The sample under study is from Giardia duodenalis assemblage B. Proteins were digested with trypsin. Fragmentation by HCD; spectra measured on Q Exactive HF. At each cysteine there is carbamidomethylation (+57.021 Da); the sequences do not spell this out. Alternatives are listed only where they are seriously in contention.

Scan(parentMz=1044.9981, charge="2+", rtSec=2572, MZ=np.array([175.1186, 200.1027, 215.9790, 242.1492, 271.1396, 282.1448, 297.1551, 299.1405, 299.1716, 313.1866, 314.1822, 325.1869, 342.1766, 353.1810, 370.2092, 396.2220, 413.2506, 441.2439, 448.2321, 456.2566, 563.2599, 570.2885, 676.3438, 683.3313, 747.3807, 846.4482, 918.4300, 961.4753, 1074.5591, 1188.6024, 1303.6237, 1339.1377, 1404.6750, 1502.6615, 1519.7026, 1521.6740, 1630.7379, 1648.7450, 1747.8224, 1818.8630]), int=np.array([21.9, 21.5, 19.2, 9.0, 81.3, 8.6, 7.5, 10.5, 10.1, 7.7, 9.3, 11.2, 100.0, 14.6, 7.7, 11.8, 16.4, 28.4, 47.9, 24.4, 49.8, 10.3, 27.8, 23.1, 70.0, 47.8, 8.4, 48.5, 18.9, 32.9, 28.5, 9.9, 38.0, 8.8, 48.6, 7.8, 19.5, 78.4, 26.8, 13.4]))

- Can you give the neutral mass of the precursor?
  That works out to 2087.982 Da: (m/z − 1.00728) × 2.

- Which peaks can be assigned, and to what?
  b4+	342.18
b3+	271.14
y14+	1648.75
y6+	747.38
y4+	563.26
y13+	1519.70
y8+	961.48
y3+	448.23
y7+	846.45
y12+	1404.68
y10+	1188.60
y11+	1303.62
b5+	441.24
y5+	676.34
y15+	1747.82
y1+	175.12
internal AQ	200.10
y14-H2O+	1630.74
y9+	1074.56
a5+	413.25
y16+	1818.86
b6+	570.29
internal QAV	299.17
a4+	314.18
internal AQAV	370.21

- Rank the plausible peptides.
  AAQAVEDTDNLDVAIDCLR
Confidence: high